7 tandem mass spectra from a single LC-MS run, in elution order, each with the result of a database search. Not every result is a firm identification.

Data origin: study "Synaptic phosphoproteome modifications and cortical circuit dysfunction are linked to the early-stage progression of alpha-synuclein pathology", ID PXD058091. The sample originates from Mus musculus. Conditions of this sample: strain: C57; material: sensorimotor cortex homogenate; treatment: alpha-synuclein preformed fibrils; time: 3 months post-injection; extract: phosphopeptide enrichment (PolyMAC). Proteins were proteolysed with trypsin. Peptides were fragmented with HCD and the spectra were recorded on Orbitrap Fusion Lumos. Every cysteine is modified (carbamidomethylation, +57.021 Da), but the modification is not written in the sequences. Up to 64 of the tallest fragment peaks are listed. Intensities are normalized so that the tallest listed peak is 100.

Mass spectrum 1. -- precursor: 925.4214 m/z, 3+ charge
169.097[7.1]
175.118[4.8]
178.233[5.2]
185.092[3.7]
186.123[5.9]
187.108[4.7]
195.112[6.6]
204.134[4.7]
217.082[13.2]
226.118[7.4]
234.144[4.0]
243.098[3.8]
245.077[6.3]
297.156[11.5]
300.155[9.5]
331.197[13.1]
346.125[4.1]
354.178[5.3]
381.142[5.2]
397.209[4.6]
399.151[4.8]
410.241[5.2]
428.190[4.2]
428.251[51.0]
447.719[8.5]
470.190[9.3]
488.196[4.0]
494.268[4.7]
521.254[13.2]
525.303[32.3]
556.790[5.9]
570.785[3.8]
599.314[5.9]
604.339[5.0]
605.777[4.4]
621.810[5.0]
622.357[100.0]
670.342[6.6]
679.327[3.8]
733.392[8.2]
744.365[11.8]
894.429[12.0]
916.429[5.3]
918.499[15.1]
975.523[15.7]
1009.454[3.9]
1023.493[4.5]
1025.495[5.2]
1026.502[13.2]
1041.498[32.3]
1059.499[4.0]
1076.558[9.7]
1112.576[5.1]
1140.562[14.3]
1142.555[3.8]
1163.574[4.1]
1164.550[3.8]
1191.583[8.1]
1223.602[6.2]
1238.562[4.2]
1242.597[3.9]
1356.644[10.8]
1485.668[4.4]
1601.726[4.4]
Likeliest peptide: FPVREDLS[Phospho]DVTDEDTGPAQPPPPSK (99%)
Calculated monoisotopic mass: 2773.2484 Da
Mass error: -2.2 ppm
Share of listed intensity explained: 69%
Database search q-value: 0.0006
Observed mass: 2773.242 Da
Assigned peaks:
169.097[7.1] [internal PA]
175.118[4.8] [n/a]
178.233[5.2] [n/a]
185.092[3.7] [internal PS]
186.123[5.9] [n/a]
187.108[4.7] [n/a]
195.112[6.6] [internal PP]
204.134[4.7] [n/a]
217.082[13.2] [internal TD]
226.118[7.4] [internal QP]
234.144[4.0] [y(2)]
243.098[3.8] [n/a]
245.077[6.3] [internal ED]
297.156[11.5] [internal PAQ]
300.155[9.5] [n/a]
331.197[13.1] [y(3)]
346.125[4.1] [internal TDE]
354.178[5.3] [internal GPAQ]
381.142[5.2] [n/a]
397.209[4.6] [n/a]
399.151[4.8] [n/a]
410.241[5.2] [y(4)-H2O]
428.190[4.2] [n/a]
428.251[51.0] [y(4)]
447.719[8.5] [n/a]
470.190[9.3] [n/a]
488.196[4.0] [n/a]
494.268[4.7] [n/a]
521.254[13.2] [b(9)-H3PO4++]
525.303[32.3] [y(5)]
556.790[5.9] [n/a]
570.785[3.8] [b(10)-H3PO4++]
599.314[5.9] [n/a]
604.339[5.0] [y(6)-H2O]
605.777[4.4] [n/a]
621.810[5.0] [n/a]
622.357[100.0] [y(6)]
670.342[6.6] [n/a]
679.327[3.8] [n/a]
733.392[8.2] [y(7)-NH3]
744.365[11.8] [b(6)]
894.429[12.0] [n/a]
916.429[5.3] [n/a]
918.499[15.1] [y(9)]
975.523[15.7] [y(10)]
1009.454[3.9] [n/a]
1023.493[4.5] [n/a]
1025.495[5.2] [n/a]
1026.502[13.2] [n/a]
1041.498[32.3] [b(9)-H3PO4]
1059.499[4.0] [n/a]
1076.558[9.7] [y(11)]
1112.576[5.1] [n/a]
1140.562[14.3] [b(10)-H3PO4]
1142.555[3.8] [n/a]
1163.574[4.1] [n/a]
1164.550[3.8] [n/a]
1191.583[8.1] [y(12)]
1223.602[6.2] [n/a]
1238.562[4.2] [b(10)]
1242.597[3.9] [n/a]
1356.644[10.8] [b(12)-H3PO4]
1485.668[4.4] [b(13)-H3PO4]
1601.726[4.4] [n/a]

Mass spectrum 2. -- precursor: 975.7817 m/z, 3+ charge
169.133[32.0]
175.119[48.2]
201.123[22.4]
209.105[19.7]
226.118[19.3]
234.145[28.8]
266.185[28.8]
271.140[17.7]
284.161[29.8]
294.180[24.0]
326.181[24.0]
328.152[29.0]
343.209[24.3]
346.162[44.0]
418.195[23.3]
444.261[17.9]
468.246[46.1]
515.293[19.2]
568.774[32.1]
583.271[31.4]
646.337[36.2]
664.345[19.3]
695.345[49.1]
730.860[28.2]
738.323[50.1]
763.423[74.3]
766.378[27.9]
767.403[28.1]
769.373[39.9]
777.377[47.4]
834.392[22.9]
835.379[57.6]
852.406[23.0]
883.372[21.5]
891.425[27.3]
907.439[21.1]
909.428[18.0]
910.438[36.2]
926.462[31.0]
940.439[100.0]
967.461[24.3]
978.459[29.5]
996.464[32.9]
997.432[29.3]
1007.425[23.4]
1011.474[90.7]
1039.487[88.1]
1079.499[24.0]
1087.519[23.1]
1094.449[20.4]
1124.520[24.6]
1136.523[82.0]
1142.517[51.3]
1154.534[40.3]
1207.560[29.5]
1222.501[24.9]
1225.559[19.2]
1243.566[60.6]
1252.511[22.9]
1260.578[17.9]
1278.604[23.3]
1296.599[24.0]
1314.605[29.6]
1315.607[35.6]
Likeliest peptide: TSLPQHVM[Oxidation]EPPVGAAAAGTSGS[Phospho]SLDSFSK (50%) or TSLPQHVM[Oxidation]EPPVGAAAAGTSGSS[Phospho]LDSFSK (45%)
Observed mass: 2924.323 Da
Assigned peaks (first sequence):
169.133[32.0] [n/a]
175.119[48.2] [n/a]
201.123[22.4] [n/a]
209.105[19.7] [n/a]
226.118[19.3] [n/a]
234.145[28.8] [y(2)]
266.185[28.8] [n/a]
271.140[17.7] [internal GAAA]
284.161[29.8] [b(3)-H2O]
294.180[24.0] [internal PPV]
326.181[24.0] [n/a]
328.152[29.0] [n/a]
343.209[24.3] [n/a]
346.162[44.0] [n/a]
418.195[23.3] [n/a]
444.261[17.9] [n/a]
468.246[46.1] [y(4)]
515.293[19.2] [n/a]
568.774[32.1] [b(10)++]
583.271[31.4] [y(5)]
646.337[36.2] [b(6)-H2O]
664.345[19.3] [b(6)]
695.345[49.1] [b(13)++]
730.860[28.2] [b(14)++]
738.323[50.1] [internal PQHVM[Oxidation]E]
763.423[74.3] [b(7)]
766.378[27.9] [b(15)++]
767.403[28.1] [n/a]
769.373[39.9] [n/a]
777.377[47.4] [n/a]
834.392[22.9] [n/a]
835.379[57.6] [n/a]
852.406[23.0] [y(8)-H3PO4]
883.372[21.5] [n/a]
891.425[27.3] [n/a]
907.439[21.1] [b(19)-H2O++]
909.428[18.0] [y(9)-H3PO4]
910.438[36.2] [b(8)]
926.462[31.0] [n/a]
940.439[100.0] [n/a]
967.461[24.3] [n/a]
978.459[29.5] [n/a]
996.464[32.9] [y(10)-H3PO4]
997.432[29.3] [n/a]
1007.425[23.4] [y(9)]
1011.474[90.7] [n/a]
1039.487[88.1] [b(9)]
1079.499[24.0] [n/a]
1087.519[23.1] [n/a]
1094.449[20.4] [y(10)]
1124.520[24.6] [n/a]
1136.523[82.0] [b(10)]
1142.517[51.3] [n/a]
1154.534[40.3] [y(12)-H3PO4]
1207.560[29.5] [n/a]
1222.501[24.9] [n/a]
1225.559[19.2] [y(13)-H3PO4]
1243.566[60.6] [n/a]
1252.511[22.9] [y(12)]
1260.578[17.9] [n/a]
1278.604[23.3] [n/a]
1296.599[24.0] [y(14)-H3PO4]
1314.605[29.6] [n/a]
1315.607[35.6] [n/a]

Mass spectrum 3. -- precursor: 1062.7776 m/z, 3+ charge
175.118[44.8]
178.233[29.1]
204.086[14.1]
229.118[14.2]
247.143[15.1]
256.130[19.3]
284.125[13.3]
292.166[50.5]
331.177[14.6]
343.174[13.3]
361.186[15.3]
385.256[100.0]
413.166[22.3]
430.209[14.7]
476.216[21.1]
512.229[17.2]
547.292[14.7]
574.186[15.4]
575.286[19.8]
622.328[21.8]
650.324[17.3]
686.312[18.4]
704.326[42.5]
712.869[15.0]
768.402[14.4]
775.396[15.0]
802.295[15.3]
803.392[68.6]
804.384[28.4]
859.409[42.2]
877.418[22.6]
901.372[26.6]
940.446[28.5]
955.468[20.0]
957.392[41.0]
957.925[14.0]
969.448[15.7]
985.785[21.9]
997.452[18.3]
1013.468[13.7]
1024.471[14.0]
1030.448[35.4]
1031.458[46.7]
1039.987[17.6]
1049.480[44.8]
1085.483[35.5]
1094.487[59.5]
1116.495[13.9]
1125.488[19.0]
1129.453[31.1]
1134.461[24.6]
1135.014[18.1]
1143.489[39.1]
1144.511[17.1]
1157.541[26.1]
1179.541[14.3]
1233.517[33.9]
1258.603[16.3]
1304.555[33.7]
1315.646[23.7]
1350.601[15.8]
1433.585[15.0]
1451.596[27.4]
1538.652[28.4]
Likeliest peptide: KYS[Phospho]DVEVPASVTGHSFASDGDSGTCS[Phospho]PLR (85%) or KYS[Phospho]DVEVPASVTGHSFASDGDSGT[Phospho]CSPLR (10%)
Calculated monoisotopic mass: 3185.3050 Da
Mass error: +1.9 ppm
Share of listed intensity explained: 55%
Observed mass: 3185.311 Da
Assigned peaks (first sequence):
175.118[44.8] [y(1)]
178.233[29.1] [n/a]
204.086[14.1] [n/a]
229.118[14.2] [internal VE]
247.143[15.1] [n/a]
256.130[19.3] [internal PAS]
284.125[13.3] [n/a]
292.166[50.5] [b(2)]
331.177[14.6] [n/a]
343.174[13.3] [n/a]
361.186[15.3] [b(3)-H3PO4]
385.256[100.0] [y(3)]
413.166[22.3] [n/a]
430.209[14.7] [y(8)-H3PO4++]
476.216[21.1] [b(4)-H3PO4]
512.229[17.2] [n/a]
547.292[14.7] [n/a]
574.186[15.4] [b(4)]
575.286[19.8] [b(5)-H3PO4]
622.328[21.8] [n/a]
650.324[17.3] [n/a]
686.312[18.4] [n/a]
704.326[42.5] [b(6)-H3PO4]
712.869[15.0] [n/a]
768.402[14.4] [n/a]
775.396[15.0] [n/a]
802.295[15.3] [b(6)]
803.392[68.6] [b(7)-H3PO4]
804.384[28.4] [n/a]
859.409[42.2] [y(8)-H3PO4]
877.418[22.6] [n/a]
901.372[26.6] [b(7)]
940.446[28.5] [n/a]
955.468[20.0] [n/a]
957.392[41.0] [y(8)]
957.925[14.0] [n/a]
969.448[15.7] [n/a]
985.785[21.9] [n/a]
997.452[18.3] [n/a]
1013.468[13.7] [n/a]
1024.471[14.0] [n/a]
1030.448[35.4] [n/a]
1031.458[46.7] [y(10)-H3PO4]
1039.987[17.6] [n/a]
1049.480[44.8] [n/a]
1085.483[35.5] [n/a]
1094.487[59.5] [y(22)-H3PO4++]
1116.495[13.9] [n/a]
1125.488[19.0] [n/a]
1129.453[31.1] [y(10)]
1134.461[24.6] [y(22)-H2O++]
1135.014[18.1] [n/a]
1143.489[39.1] [y(22)++]
1144.511[17.1] [n/a]
1157.541[26.1] [n/a]
1179.541[14.3] [n/a]
1233.517[33.9] [y(12)-H3PO4]
1258.603[16.3] [n/a]
1304.555[33.7] [y(13)-H3PO4]
1315.646[23.7] [b(13)-H3PO4]
1350.601[15.8] [n/a]
1433.585[15.0] [n/a]
1451.596[27.4] [y(14)-H3PO4]
1538.652[28.4] [y(15)-H3PO4]

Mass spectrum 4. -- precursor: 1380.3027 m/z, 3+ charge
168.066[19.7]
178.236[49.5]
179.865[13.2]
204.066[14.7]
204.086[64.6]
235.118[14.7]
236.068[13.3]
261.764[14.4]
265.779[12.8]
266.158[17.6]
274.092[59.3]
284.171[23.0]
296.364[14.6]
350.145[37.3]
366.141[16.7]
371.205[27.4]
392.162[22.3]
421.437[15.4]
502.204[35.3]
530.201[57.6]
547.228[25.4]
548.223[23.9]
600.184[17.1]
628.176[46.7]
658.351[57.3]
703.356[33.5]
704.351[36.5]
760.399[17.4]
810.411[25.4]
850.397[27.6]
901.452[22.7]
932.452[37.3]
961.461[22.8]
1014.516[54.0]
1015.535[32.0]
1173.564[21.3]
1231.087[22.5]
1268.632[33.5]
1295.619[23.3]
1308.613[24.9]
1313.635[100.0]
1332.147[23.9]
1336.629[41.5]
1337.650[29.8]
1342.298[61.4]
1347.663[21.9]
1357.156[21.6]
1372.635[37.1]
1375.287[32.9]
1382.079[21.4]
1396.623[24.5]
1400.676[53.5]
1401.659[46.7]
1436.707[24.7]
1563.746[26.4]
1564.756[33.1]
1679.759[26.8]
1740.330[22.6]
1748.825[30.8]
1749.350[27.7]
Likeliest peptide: QS[Phospho]PDHPTLGASVLHITENGPTEVDYSPSDIQDSSLSHK (80%)
Observed mass: 4137.886 Da
Assigned peaks:
168.066[19.7] [n/a]
178.236[49.5] [n/a]
179.865[13.2] [n/a]
204.066[14.7] [n/a]
204.086[64.6] [n/a]
235.118[14.7] [n/a]
236.068[13.3] [n/a]
261.764[14.4] [n/a]
265.779[12.8] [n/a]
266.158[17.6] [n/a]
274.092[59.3] [n/a]
284.171[23.0] [y(2)]
296.364[14.6] [n/a]
350.145[37.3] [internal PDH]
366.141[16.7] [n/a]
371.205[27.4] [y(3)]
392.162[22.3] [n/a]
421.437[15.4] [n/a]
502.204[35.3] [n/a]
530.201[57.6] [n/a]
547.228[25.4] [b(5)-H3PO4]
548.223[23.9] [n/a]
600.184[17.1] [n/a]
628.176[46.7] [b(5)-NH3]
658.351[57.3] [y(6)]
703.356[33.5] [n/a]
704.351[36.5] [n/a]
760.399[17.4] [n/a]
810.411[25.4] [n/a]
850.397[27.6] [n/a]
901.452[22.7] [y(8)]
932.452[37.3] [b(17)++]
961.461[22.8] [n/a]
1014.516[54.0] [y(9)]
1015.535[32.0] [n/a]
1173.564[21.3] [n/a]
1231.087[22.5] [b(23)++]
1268.632[33.5] [n/a]
1295.619[23.3] [y(12)-H2O]
1308.613[24.9] [n/a]
1313.635[100.0] [y(12)]
1332.147[23.9] [n/a]
1336.629[41.5] [n/a]
1337.650[29.8] [n/a]
1342.298[61.4] [n/a]
1347.663[21.9] [precursor-H3PO4+++]
1357.156[21.6] [n/a]
1372.635[37.1] [n/a]
1375.287[32.9] [n/a]
1382.079[21.4] [n/a]
1396.623[24.5] [n/a]
1400.676[53.5] [y(13)]
1401.659[46.7] [n/a]
1436.707[24.7] [n/a]
1563.746[26.4] [y(14)]
1564.756[33.1] [y(14) iso1]
1679.759[26.8] [n/a]
1740.330[22.6] [n/a]
1748.825[30.8] [n/a]
1749.350[27.7] [n/a]

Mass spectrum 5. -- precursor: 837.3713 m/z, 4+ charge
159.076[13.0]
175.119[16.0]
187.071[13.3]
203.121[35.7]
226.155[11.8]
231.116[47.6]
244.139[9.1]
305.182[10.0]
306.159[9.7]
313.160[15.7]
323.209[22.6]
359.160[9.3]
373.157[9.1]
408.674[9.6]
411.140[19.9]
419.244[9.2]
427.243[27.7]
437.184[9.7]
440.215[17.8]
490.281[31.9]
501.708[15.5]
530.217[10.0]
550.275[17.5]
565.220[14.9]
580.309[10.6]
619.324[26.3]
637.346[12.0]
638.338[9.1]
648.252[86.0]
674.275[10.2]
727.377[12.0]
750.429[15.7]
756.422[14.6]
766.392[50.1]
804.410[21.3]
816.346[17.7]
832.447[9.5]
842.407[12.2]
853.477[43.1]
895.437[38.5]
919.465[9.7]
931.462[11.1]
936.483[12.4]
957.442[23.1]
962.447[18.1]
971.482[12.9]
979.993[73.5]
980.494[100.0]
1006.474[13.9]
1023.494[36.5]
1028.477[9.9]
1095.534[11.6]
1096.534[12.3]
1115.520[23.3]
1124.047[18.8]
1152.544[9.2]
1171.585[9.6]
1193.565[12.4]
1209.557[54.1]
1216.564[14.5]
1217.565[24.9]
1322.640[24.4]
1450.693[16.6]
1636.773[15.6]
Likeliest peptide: SRS[Phospho]PGT[Phospho]PAGEGSGSPPKWQIGEQEFEALMR (95%)
Calculated monoisotopic mass: 3345.4527 Da
Mass error: +1.0 ppm
Share of listed intensity explained: 67%
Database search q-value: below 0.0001
Observed mass: 3345.456 Da
Assigned peaks:
159.076[13.0] [internal GE-CO]
175.119[16.0] [y(1)]
187.071[13.3] [internal GE]
203.121[35.7] [n/a]
226.155[11.8] [internal PK]
231.116[47.6] [n/a]
244.139[9.1] [b(2)]
305.182[10.0] [n/a]
306.159[9.7] [y(2)]
313.160[15.7] [b(3)-H3PO4]
323.209[22.6] [internal PPK]
359.160[9.3] [n/a]
373.157[9.1] [b(7)-H3PO4++]
408.674[9.6] [b(8)-H3PO4++]
411.140[19.9] [b(3)]
419.244[9.2] [y(3)]
427.243[27.7] [n/a]
437.184[9.7] [b(9)-H3PO4++]
440.215[17.8] [n/a]
490.281[31.9] [y(4)]
501.708[15.5] [b(10)-H3PO4++]
530.217[10.0] [b(11)-H3PO4++]
550.275[17.5] [n/a]
565.220[14.9] [b(5)]
580.309[10.6] [n/a]
619.324[26.3] [y(5)]
637.346[12.0] [internal PPKWQ]
638.338[9.1] [n/a]
648.252[86.0] [b(6)-H3PO4]
674.275[10.2] [n/a]
727.377[12.0] [n/a]
750.429[15.7] [internal PPKWQI]
756.422[14.6] [n/a]
766.392[50.1] [y(6)]
804.410[21.3] [n/a]
816.346[17.7] [b(8)-H3PO4]
832.447[9.5] [n/a]
842.407[12.2] [n/a]
853.477[43.1] [n/a]
895.437[38.5] [y(7)]
919.465[9.7] [n/a]
931.462[11.1] [y(15)++]
936.483[12.4] [n/a]
957.442[23.1] [n/a]
962.447[18.1] [n/a]
971.482[12.9] [y(16)-NH3++]
979.993[73.5] [y(16)++]
980.494[100.0] [y(16)++ iso1]
1006.474[13.9] [y(8)-NH3]
1023.494[36.5] [y(8)]
1028.477[9.9] [n/a]
1095.534[11.6] [y(19)++]
1096.534[12.3] [n/a]
1115.520[23.3] [y(20)-NH3++]
1124.047[18.8] [y(20)++]
1152.544[9.2] [y(9)]
1171.585[9.6] [n/a]
1193.565[12.4] [n/a]
1209.557[54.1] [y(10)]
1216.564[14.5] [n/a]
1217.565[24.9] [n/a]
1322.640[24.4] [y(11)]
1450.693[16.6] [y(12)]
1636.773[15.6] [y(13)]
Apparently also in the isolation window: MVIPGGIDVNTYLQKPSQGMTSADDFFQGTK (4+, m/z 837.16): b(2) 231.116, y(3) 305.182, y(5) 580.309, y(6) 727.377, y(7) 842.407

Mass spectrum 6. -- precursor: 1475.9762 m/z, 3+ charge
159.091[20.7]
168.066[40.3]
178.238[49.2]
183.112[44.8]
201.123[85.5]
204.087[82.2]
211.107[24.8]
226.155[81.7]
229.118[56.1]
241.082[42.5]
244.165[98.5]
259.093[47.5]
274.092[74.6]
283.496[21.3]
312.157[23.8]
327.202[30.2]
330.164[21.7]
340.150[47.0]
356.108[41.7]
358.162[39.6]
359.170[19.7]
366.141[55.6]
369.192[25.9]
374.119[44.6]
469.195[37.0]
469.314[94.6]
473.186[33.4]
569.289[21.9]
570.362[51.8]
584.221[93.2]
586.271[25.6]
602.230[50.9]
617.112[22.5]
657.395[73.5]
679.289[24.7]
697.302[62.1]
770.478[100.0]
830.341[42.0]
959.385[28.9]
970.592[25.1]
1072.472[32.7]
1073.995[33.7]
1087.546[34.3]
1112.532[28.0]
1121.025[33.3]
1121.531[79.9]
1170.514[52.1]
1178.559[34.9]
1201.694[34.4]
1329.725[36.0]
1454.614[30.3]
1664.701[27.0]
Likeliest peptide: EVEEDLDELYDSLEMYNPS[Phospho]DSGPEMEETESILSTPKPK (40%) or EVEEDLDELYDSLEMYNPSDS[Phospho]GPEMEETESILSTPKPK (35%) or EVEEDLDELYDS[Phospho]LEMYNPSDSGPEMEETESILSTPKPK (5%)
Observed mass: 4424.907 Da
Assigned peaks (first sequence):
159.091[20.7] [n/a]
168.066[40.3] [n/a]
178.238[49.2] [n/a]
183.112[44.8] [n/a]
201.123[85.5] [a(2)]
204.087[82.2] [n/a]
211.107[24.8] [b(2)-H2O]
226.155[81.7] [y(2)-H2O]
229.118[56.1] [b(2)]
241.082[42.5] [internal EE-H2O]
244.165[98.5] [y(2)]
259.093[47.5] [internal EE]
274.092[74.6] [n/a]
283.496[21.3] [n/a]
312.157[23.8] [n/a]
327.202[30.2] [internal TPK]
330.164[21.7] [a(3)]
340.150[47.0] [b(3)-H2O]
356.108[41.7] [internal EED-H2O]
358.162[39.6] [b(3)]
359.170[19.7] [n/a]
366.141[55.6] [n/a]
369.192[25.9] [n/a]
374.119[44.6] [internal EED]
469.195[37.0] [b(4)-H2O]
469.314[94.6] [y(4)]
473.186[33.4] [internal VEED]
569.289[21.9] [n/a]
570.362[51.8] [y(5)]
584.221[93.2] [b(5)-H2O]
586.271[25.6] [n/a]
602.230[50.9] [b(5)]
617.112[22.5] [n/a]
657.395[73.5] [y(6)]
679.289[24.7] [n/a]
697.302[62.1] [b(6)-H2O]
770.478[100.0] [y(7)]
830.341[42.0] [b(7)]
959.385[28.9] [b(8)]
970.592[25.1] [y(9)]
1072.472[32.7] [b(9)]
1073.995[33.7] [n/a]
1087.546[34.3] [n/a]
1112.532[28.0] [n/a]
1121.025[33.3] [y(21)-H3PO4++]
1121.531[79.9] [y(21)-H3PO4++ iso1]
1170.514[52.1] [n/a]
1178.559[34.9] [n/a]
1201.694[34.4] [n/a]
1329.725[36.0] [y(12)]
1454.614[30.3] [n/a]
1664.701[27.0] [n/a]

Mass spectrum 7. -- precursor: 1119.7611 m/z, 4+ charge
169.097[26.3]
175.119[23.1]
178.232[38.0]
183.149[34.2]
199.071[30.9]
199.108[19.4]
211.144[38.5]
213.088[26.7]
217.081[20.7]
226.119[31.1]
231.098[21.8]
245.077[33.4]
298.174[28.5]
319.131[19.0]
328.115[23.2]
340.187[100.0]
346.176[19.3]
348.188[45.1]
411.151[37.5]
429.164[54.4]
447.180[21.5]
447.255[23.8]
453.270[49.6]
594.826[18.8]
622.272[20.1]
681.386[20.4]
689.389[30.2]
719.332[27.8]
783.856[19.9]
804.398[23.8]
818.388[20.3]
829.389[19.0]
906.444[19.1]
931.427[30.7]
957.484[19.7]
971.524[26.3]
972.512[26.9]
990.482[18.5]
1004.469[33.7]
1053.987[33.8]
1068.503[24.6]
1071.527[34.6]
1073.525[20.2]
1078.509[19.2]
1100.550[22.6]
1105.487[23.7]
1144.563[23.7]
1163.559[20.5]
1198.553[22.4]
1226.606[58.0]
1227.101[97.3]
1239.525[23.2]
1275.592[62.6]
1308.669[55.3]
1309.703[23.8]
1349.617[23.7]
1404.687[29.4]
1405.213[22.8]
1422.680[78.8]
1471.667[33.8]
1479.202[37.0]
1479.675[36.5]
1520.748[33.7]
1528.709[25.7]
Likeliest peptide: ESETFSDSSPIEIIDEFPTFVSAKDDS[Phospho]PKEYTDLEVSNK (50%) or ESETFSDSSPIEIIDEFPTFVS[Phospho]AKDDSPKEYTDLEVSNK (25%) or ESETFSDSSPIEIIDEFPTFVSAKDDSPKEYT[Phospho]DLEVSNK (5%)
Observed mass: 4475.015 Da
Assigned peaks (first sequence):
169.097[26.3] [n/a]
175.119[23.1] [n/a]
178.232[38.0] [n/a]
183.149[34.2] [n/a]
199.071[30.9] [b(2)-H2O]
199.108[19.4] [n/a]
211.144[38.5] [n/a]
213.088[26.7] [n/a]
217.081[20.7] [b(2)]
226.119[31.1] [n/a]
231.098[21.8] [n/a]
245.077[33.4] [n/a]
298.174[28.5] [internal SPI]
319.131[19.0] [n/a]
328.115[23.2] [b(3)-H2O]
340.187[100.0] [internal PIE]
346.176[19.3] [internal FPT]
348.188[45.1] [y(3)]
411.151[37.5] [n/a]
429.164[54.4] [b(4)-H2O]
447.180[21.5] [b(4)]
447.255[23.8] [y(4)]
453.270[49.6] [internal PIEI]
594.826[18.8] [n/a]
622.272[20.1] [n/a]
681.386[20.4] [internal PIEIID]
689.389[30.2] [y(6)]
719.332[27.8] [n/a]
783.856[19.9] [n/a]
804.398[23.8] [y(7)]
818.388[20.3] [y(21)+++]
829.389[19.0] [n/a]
906.444[19.1] [n/a]
931.427[30.7] [n/a]
957.484[19.7] [n/a]
971.524[26.3] [n/a]
972.512[26.9] [n/a]
990.482[18.5] [n/a]
1004.469[33.7] [y(18)-H3PO4++]
1053.987[33.8] [n/a]
1068.503[24.6] [y(9)]
1071.527[34.6] [n/a]
1073.525[20.2] [n/a]
1078.509[19.2] [n/a]
1100.550[22.6] [n/a]
1105.487[23.7] [n/a]
1144.563[23.7] [n/a]
1163.559[20.5] [n/a]
1198.553[22.4] [y(31)+++]
1226.606[58.0] [y(22)-H3PO4++]
1227.101[97.3] [y(22)-H3PO4++ iso1]
1239.525[23.2] [n/a]
1275.592[62.6] [y(22)++]
1308.669[55.3] [n/a]
1309.703[23.8] [n/a]
1349.617[23.7] [n/a]
1404.687[29.4] [y(12)-H2O]
1405.213[22.8] [n/a]
1422.680[78.8] [n/a]
1471.667[33.8] [n/a]
1479.202[37.0] [n/a]
1479.675[36.5] [n/a]
1520.748[33.7] [n/a]
1528.709[25.7] [n/a]